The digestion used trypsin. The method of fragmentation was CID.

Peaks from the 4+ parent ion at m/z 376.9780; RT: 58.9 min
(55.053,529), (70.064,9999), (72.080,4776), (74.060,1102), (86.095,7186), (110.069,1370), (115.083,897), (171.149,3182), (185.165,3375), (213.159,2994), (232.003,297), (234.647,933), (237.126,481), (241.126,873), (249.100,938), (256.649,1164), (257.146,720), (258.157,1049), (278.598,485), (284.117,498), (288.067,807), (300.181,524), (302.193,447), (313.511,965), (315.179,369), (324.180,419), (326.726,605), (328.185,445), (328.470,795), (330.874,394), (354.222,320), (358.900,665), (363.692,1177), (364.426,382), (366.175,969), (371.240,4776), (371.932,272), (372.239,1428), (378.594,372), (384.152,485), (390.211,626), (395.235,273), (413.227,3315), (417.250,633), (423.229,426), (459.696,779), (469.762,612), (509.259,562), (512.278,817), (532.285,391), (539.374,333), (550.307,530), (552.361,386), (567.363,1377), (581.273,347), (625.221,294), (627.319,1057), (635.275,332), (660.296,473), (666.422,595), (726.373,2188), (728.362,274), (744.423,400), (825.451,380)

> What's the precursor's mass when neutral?
1503.883 Da, found by subtracting 1.00728 from the m/z and multiplying the difference by 4.

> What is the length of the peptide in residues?
13 amino acid residues.

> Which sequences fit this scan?
TRLPVLVVDVHEK (99%)

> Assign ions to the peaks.
70.064  imm. P
86.095  imm. L/I
72.080  imm. V
371.240  b3
185.165  VL-CO internal
413.227  y7(2+)
213.159  VL internal
726.373  y6
567.363  b5
110.069  imm. H
363.692  y6(2+)
256.649  y4(2+)
74.060  y1(2+)
627.319  y5
258.157  b2
366.175  VHE internal
313.511  y8(3+)
234.647  b4(2+)
241.126  b2-NH3
512.278  y4
469.762  y8(2+)
825.451  y7

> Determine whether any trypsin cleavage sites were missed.
Missed cleavage count: 1; located after R2.

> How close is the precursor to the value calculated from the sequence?
Theory gives m/z 376.9766; the error is then +3.7 ppm.